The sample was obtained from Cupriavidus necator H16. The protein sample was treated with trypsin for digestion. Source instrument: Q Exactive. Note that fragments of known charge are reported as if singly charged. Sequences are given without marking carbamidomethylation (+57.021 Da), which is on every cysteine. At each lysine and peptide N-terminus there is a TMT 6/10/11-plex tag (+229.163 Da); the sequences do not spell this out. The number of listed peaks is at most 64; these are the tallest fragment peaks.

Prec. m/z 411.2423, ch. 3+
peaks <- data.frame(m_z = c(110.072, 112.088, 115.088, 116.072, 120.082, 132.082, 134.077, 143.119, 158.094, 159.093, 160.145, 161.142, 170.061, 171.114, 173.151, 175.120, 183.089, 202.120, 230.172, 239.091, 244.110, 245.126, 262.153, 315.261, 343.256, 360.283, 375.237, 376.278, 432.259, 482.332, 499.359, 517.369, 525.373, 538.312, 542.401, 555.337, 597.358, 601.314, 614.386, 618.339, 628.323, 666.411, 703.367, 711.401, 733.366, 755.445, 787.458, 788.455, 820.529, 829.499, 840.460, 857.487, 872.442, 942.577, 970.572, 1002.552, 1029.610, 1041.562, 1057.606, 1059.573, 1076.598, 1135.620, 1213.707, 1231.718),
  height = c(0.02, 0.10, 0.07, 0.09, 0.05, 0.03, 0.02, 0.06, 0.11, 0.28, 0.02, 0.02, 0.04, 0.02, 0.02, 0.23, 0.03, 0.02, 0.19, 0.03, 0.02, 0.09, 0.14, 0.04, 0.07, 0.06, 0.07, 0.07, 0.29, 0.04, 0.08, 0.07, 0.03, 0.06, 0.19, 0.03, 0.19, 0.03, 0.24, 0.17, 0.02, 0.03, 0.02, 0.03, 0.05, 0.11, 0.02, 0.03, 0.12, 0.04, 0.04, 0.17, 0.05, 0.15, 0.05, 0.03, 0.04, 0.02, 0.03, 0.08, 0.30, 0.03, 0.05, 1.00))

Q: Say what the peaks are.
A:
  175.12 y(1)+ +R
  262.15 y(2)+ +S
  375.24 y(3)+ +I
  432.26 y(4)+ +G
  618.34 y(5)+ +W
  733.37 y(6)+ +D
  343.26 b(1)+ +L
  499.36 b(2)+ +R
  614.39 b(3)+ +D
  857.49 b(5)+ +WG
  970.57 b(6)+ +I
  1057.61 b(7)+ +S
  158.09 y(1)-NH3+
  245.13 y(2)-NH3+
  601.31 y(5)-NH3+
  872.44 y(7)-NH3+
  482.33 b(2)-NH3+
  597.36 b(3)-NH3+
  840.46 b(5)-NH3+
  315.26 a(1)+
  829.50 a(5)+
  942.58 a(6)+
  1029.61 a(7)+
  1231.72 precursor+
  143.12 int. GI-CO
  171.11 int. GI
  244.11 int. WG
  112.09 imm R-NH3
  159.09 imm W
  230.17 intact tag

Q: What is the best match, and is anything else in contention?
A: LRDWGISR
Certainty: high, 99%